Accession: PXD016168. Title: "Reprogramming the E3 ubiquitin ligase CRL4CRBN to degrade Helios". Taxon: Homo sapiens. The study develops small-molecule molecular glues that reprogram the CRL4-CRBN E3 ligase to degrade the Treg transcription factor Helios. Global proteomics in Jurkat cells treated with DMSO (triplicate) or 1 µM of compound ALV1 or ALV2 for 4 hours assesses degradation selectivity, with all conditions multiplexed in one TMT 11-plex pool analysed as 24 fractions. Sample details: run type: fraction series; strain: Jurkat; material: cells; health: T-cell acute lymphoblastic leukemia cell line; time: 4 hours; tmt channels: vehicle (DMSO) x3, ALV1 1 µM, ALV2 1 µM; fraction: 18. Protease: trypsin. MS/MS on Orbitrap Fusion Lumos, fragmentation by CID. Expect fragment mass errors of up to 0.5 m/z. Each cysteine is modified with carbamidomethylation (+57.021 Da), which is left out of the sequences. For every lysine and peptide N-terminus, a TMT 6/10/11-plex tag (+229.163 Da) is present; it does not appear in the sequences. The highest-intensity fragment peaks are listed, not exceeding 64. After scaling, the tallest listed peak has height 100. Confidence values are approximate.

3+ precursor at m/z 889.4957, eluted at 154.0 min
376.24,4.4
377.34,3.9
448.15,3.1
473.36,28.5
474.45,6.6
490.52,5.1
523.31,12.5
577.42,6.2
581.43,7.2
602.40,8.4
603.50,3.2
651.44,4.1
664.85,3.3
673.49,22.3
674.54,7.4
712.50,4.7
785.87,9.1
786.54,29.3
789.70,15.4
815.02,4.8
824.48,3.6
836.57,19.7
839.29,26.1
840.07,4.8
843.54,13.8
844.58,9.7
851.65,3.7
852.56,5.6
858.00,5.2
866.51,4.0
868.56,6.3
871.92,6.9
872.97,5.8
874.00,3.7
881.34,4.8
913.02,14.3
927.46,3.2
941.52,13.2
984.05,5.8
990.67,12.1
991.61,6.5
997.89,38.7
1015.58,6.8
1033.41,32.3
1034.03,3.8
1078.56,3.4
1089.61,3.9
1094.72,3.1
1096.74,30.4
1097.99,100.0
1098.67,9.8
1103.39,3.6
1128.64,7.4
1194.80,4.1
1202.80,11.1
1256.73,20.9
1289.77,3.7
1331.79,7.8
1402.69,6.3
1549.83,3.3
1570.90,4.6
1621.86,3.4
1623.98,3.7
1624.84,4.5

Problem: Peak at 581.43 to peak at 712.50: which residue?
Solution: It works out to 131.07, which fits methionine (M) (residue mass 131.04).

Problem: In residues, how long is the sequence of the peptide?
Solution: Its length is 20 residues.

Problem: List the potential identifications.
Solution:
1. HITMPTSVPQQQVFGLAEPK | almost certain

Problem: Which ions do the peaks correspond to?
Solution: 376.24 is y1, 473.36 is y2, 602.40 is y3, 673.49 is y4, 786.54 is y5, 843.54 is y6, 990.67 is y7, 1570.90 is y12, 785.87 is y12^2+, 581.43 is b3, 712.50 is b4, 1096.74 is b8, 789.70 is b12^2+, 839.29 is b13^2+, 997.89 is b16^2+, 1033.41 is b17^2+, 1097.99 is b18^2+, 1078.56 is b8-H2O, 474.45 is y2 isotope, 603.50 is y3 isotope, 674.54 is y4 isotope, 991.61 is y7 isotope

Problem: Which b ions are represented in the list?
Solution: b3, b4, b8, b12, b13, b16, b17 and b18.

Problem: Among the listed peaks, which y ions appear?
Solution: y1, y2, y3, y4, y5, y6, y7 and y12.

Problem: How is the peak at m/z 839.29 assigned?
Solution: For m/z 839.29, the assignment is b13^2+: the first 13 residues (HITMPTSVPQQQV), charge 2+.